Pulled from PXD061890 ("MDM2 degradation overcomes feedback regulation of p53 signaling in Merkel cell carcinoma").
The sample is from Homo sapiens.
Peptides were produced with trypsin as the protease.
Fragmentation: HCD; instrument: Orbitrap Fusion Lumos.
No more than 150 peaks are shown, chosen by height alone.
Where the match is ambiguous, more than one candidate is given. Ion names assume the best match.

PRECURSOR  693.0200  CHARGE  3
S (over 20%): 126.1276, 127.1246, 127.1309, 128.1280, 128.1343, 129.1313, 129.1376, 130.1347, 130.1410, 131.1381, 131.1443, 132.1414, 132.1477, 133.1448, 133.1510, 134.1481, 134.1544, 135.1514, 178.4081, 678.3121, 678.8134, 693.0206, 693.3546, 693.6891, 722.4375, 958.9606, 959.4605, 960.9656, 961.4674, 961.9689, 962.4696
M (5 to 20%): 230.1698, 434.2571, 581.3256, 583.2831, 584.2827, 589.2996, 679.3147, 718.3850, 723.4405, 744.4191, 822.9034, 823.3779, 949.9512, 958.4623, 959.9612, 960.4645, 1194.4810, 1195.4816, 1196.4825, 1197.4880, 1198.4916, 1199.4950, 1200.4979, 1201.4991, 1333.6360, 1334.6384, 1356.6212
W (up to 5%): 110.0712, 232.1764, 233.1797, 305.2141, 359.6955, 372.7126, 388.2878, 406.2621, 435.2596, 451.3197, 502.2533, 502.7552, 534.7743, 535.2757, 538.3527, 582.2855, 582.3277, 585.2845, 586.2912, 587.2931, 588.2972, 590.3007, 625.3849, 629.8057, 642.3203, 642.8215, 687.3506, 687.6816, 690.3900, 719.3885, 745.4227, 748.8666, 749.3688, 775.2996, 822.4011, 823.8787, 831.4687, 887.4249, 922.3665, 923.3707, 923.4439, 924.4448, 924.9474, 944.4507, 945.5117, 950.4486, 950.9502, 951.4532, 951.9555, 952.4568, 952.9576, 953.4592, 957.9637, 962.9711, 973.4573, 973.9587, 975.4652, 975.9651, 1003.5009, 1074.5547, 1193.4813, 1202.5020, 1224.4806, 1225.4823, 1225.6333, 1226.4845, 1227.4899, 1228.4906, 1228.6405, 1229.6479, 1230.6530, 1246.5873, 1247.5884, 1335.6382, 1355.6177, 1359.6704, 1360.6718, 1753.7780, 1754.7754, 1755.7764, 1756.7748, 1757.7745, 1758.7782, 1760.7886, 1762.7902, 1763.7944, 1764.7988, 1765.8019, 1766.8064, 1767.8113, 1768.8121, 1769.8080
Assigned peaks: 678.81: b9 2+ 13C | 693.02: parent 3+ | 722.44: y4 | 678.31: b9 2+ | 132.15: tag reporter | 130.14: tag reporter | 134.15: tag reporter | 133.14: tag reporter | 128.13: tag reporter | 133.15: tag reporter | 129.14: tag reporter | 132.14: tag reporter | 131.14: tag reporter | 129.13: tag reporter | 131.14: tag reporter | 134.15: tag reporter | 127.13: tag reporter | 135.15: tag reporter | 130.13: tag reporter | 127.12: tag reporter | 128.13: tag reporter | 126.13: tag reporter | 723.44: y4 13C | 434.26: b1 | 679.31: b9 2+ 13C2 | 718.39: b3 | 822.90: y12 2+ 13C | 581.33: b2 | 1356.62: b9 13C | 1355.62: b9 | 305.21: tag ion | 502.25: y7 2+ | 451.32: y1 | 822.40: y12 2+ | 538.35: y2 | 687.35: parent-NH3 3+ | 831.47: b4 | 1246.59: y9 | 719.39: b3 13C | 687.68: parent-NH3 3+ 13C | 502.76: y7 2+ 13C | 945.51: b5 | 749.37: y11 2+ 13C | 1074.55: b6 | 406.26: a1 | 625.38: y3 | 1360.67: y10 13C | 1247.59: y9 13C | 110.07: Imm-H | 359.70: b3 2+ | 748.87: y11 2+ | 690.39: a3 | 1359.67: y10 | 435.26: b1 13C | 1003.50: y7 | 582.33: b2 13C
Match: (+304.21)-EFHLNESGDPSSK(+304.21) + a sodium ion in place of a proton (+21.982 Da) (site open) (very likely)
Neutral mass: 2076.038 Da